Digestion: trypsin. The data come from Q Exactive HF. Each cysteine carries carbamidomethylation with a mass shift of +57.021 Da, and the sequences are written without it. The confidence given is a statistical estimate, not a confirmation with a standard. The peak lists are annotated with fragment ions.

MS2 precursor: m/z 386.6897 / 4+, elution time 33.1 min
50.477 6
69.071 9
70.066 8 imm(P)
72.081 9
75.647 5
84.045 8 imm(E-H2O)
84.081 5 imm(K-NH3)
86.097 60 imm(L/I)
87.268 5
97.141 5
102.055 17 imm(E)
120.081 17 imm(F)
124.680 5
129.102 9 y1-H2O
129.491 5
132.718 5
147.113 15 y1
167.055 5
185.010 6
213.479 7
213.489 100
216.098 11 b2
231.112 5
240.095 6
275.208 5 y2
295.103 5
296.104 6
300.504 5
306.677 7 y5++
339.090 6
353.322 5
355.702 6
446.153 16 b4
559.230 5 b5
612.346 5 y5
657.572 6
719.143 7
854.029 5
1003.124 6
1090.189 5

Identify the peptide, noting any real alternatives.
- TNDDIEFPHAEKK, probability 99%

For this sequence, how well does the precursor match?
theoretical_mz=386.6901; error=-1.1 ppm.